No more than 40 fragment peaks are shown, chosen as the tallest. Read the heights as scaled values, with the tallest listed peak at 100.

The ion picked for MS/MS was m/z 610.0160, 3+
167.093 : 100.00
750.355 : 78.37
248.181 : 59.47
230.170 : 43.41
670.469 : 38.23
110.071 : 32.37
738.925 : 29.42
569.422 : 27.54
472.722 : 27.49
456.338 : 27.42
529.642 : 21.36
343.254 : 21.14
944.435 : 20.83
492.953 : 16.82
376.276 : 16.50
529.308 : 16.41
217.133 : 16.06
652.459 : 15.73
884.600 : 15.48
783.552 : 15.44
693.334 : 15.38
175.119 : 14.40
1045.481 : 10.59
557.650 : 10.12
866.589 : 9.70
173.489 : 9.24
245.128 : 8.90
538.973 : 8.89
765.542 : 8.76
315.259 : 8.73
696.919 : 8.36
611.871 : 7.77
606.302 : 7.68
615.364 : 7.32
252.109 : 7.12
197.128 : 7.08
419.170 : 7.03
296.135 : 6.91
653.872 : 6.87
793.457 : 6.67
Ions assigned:
- 750.36: y7
- 230.17: intact tag
- 670.47: b4
- 110.07: immonium H
- 569.42: b3
- 472.72: y8++
- 456.34: b2
- 343.25: b1
- 944.44: y8
- 652.46: b4-H2O
- 884.60: b6
- 783.55: b5
- 693.33: y6
- 175.12: y1
- 1045.48: y9
- 866.59: b6-H2O
- 765.54: b5-H2O
- 315.26: a1
- 696.92: b11++
- 611.87: b9++
- 606.30: y5
- 252.11: int. H(cam)G
- 419.17: y3-NH3
- 296.14: int. TH(cam)
Best match: (tmt)-LILTLTH(cam)GSAVC(cam)TR - high
Error: +1.2 ppm; Bonds covered: 11 of 13; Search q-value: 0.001; Neutral mass: 1827.026 Da; Residues whose order the peaks leave open: A10-V11, C12-T13

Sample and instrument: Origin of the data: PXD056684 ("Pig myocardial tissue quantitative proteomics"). The biological material was derived from Sus scrofa domesticus. Sample conditions: strain: Large White; material: myocardial tissue. Proteins were digested with trypsin. The spectra come from Orbitrap Fusion, and fragmentation was by HCD.